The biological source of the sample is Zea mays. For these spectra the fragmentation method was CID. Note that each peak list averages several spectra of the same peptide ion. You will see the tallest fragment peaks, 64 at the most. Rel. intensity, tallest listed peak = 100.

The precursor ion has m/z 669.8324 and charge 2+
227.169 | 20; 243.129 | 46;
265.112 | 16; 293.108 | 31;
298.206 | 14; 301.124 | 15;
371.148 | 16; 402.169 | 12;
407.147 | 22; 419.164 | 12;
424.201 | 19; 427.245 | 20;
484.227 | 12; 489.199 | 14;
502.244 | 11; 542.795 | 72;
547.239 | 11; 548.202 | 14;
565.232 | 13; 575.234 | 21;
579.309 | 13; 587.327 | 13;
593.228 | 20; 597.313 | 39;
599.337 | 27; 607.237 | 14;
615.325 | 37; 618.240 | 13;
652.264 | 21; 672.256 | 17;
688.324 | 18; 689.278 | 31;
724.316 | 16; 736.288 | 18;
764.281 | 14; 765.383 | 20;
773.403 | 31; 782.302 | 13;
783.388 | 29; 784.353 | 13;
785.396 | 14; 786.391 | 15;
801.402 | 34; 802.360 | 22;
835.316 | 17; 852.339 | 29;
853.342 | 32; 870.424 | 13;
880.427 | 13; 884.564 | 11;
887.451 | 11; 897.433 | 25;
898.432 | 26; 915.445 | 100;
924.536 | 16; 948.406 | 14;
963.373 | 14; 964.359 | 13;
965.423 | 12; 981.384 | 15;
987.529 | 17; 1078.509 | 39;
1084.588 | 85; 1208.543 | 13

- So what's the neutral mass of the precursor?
  The value is 1337.650 Da, the product of (m/z − 1.00728) and 2.

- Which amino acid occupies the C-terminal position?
  Leucine or isoleucine, symbol L/I.

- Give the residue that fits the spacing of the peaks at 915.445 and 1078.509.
  Between the peaks lies a gap of 163.064, matching tyrosine (Y), for which the residue mass is 163.063.

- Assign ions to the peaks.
  y3+ at 424.20 | y5+ at 724.32 | b2+ at 227.17 | b3+ at 298.21 | b4+ at 427.25 | b6+ at 615.33 | b7+ at 801.40 | b8+ at 915.45 | b9+ at 1078.51 | y2-H2O+ at 243.13 | y10-NH3+ at 1208.54 | b6-H2O+ at 597.31 | b7-H2O+ at 783.39 | b8-H2O+ at 897.43 | b8-NH3+ at 898.43 | a6+ at 587.33 | a7+ at 773.40 | a8+ at 887.45 | internal TWN at 402.17 | internal NYE at 407.15 | internal STWN at 489.20 | internal TWNY at 565.23 | internal WNYE at 593.23

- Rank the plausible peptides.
  LIAESTWNYEI (0.99)

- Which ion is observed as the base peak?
  m/z 915.445 is b8+: the first 8 residues (LIAESTWN), charge 1+.

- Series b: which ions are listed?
  b2, b3, b4, b6, b7, b8 and b9.

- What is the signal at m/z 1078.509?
  The ion b9+ gives the peak at m/z 1078.509; it corresponds to the first 9 residues (LIAESTWNY), charge 1+.